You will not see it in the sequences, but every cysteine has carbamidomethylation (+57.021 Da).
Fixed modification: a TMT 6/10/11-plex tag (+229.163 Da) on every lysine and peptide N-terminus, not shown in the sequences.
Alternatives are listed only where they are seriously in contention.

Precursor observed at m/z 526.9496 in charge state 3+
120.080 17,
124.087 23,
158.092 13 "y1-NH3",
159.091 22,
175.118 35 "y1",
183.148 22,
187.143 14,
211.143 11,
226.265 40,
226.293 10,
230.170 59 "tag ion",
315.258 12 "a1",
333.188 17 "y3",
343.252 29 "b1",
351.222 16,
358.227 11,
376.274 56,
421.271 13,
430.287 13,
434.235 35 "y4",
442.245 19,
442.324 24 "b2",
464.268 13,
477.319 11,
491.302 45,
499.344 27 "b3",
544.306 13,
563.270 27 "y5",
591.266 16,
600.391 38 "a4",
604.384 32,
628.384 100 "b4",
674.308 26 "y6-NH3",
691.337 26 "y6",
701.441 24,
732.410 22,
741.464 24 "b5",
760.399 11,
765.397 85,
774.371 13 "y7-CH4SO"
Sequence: LVGEIM(ox)QETGTR [firm]
Formula: C63[13C]4H116N17[15N]O23S; Calculated monoisotopic mass: 1577.8286 Da; Mass error: -1.0 ppm; Matched intensity: 47%; Bonds covered: 10 of 11; Taxon: Homo sapiens; Order taken from the database: G10-T11

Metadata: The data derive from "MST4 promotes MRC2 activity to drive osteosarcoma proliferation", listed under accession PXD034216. Sample organism: Homo sapiens. Conditions of this sample: strain: SaOS-2; material: osteosarcoma cells; tmt mix: MST4 overexpression and empty vector control, three replicates each. Proteins were subjected to digestion with trypsin. The instrument in this experiment was Orbitrap Fusion; ions were fragmented by HCD.